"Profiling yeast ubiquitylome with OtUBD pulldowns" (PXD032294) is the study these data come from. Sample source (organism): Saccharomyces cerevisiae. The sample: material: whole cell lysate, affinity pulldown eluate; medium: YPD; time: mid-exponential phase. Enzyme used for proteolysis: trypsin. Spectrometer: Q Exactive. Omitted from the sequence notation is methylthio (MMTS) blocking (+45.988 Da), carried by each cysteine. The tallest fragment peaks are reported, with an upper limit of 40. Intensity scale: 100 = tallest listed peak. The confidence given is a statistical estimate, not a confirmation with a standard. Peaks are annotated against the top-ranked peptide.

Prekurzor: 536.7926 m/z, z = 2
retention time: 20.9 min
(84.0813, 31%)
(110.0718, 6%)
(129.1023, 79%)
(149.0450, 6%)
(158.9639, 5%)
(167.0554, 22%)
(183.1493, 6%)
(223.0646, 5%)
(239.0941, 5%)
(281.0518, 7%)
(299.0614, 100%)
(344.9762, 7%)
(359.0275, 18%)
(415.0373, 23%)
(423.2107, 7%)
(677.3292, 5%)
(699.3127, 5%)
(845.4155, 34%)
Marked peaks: immonium K-NH3 = 84.0813 | immonium H = 110.0718 | y1-H2O = 129.1023 | y7++ = 423.2107 | y5 = 677.3292 | y7 = 845.4155
Possible sequences:
1) KVPAHTEYK (confidence 90%)
Elemental formula: C49H77N13O14; Calculated monoisotopic mass: 1071.5713 Da; Precursor mass error: -0.6 ppm; Backbone bonds with an ion: 2 of 8; Precursor neutral mass: 1071.571 Da; Residues whose order the peaks leave open: K1-V2, P3-A4, H5-K9